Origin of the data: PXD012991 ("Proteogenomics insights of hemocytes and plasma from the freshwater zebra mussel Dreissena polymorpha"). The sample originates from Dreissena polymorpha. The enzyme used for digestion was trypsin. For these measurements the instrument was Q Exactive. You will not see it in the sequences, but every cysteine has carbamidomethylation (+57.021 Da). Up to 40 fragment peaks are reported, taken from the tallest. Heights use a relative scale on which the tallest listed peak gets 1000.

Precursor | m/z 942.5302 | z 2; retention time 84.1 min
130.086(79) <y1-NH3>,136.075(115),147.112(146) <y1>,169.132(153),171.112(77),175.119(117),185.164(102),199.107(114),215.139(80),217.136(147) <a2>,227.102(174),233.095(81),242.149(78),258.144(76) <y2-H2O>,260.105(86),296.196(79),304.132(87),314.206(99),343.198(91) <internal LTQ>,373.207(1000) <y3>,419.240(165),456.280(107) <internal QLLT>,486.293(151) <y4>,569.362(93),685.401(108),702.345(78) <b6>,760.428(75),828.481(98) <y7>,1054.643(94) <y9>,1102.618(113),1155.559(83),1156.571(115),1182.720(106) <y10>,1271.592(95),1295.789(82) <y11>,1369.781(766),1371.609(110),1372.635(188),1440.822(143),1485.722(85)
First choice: LMQSELQLLTQIIPEK
Confidence in the match: strong, 90%
PTMs: none
Precursor mass error: +1.1 ppm
Taxon: Dreissena polymorpha
Precursor neutral mass: 1883.046 Da
Order taken from the database: L1-E5, T10-I12, P14-E15